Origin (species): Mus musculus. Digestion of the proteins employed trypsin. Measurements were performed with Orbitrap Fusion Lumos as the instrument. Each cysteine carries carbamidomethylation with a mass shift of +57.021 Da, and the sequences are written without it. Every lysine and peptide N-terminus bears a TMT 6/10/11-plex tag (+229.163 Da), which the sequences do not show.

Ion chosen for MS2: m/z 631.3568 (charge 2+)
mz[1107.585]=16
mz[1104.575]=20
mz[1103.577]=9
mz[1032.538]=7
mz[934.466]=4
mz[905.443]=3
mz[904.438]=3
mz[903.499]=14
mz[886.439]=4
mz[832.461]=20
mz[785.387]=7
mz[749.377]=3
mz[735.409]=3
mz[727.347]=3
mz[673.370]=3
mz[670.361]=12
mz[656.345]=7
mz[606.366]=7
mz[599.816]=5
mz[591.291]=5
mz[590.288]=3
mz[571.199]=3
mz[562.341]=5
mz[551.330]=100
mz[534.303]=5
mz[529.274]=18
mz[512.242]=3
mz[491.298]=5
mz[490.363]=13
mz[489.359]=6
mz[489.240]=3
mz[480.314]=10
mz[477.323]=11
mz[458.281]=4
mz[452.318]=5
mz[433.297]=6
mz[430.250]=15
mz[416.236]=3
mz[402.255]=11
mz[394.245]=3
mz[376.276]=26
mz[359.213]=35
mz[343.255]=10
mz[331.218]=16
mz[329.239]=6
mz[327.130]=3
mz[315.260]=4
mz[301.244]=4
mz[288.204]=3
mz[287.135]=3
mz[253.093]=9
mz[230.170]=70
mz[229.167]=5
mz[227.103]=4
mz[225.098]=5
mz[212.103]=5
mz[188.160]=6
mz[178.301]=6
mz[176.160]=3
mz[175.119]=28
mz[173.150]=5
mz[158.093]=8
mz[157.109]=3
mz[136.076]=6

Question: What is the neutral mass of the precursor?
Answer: That works out to 1260.699 Da: (m/z − 1.00728) × 2.

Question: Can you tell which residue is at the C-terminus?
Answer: Lysine [K].

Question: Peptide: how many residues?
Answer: Its length is 7 residues.

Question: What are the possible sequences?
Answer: EAPEETK
Probability correct: 99%

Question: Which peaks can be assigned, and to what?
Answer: 230.170 whole tag; 331.218 a1+; 359.213 b1+; 376.276 y1+; 402.255 a2+; 430.250 b2+; 477.323 y2+; 606.366 y3+; 656.345 b4+; 735.409 y4+; 785.387 b5+; 832.461 y5+; 886.439 b6+; 903.499 y6+

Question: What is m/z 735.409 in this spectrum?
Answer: That's y4+ at m/z 735.409, in other words the last 4 residues (EETK), charge 1+.

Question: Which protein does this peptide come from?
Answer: Dedicator of cytokinesis protein 10 (Dock10, Q8BZN6), residues 1044 to 1050 (other genes whose proteins hold it: 1).

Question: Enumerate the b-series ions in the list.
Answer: b1, b2, b4, b5 and b6.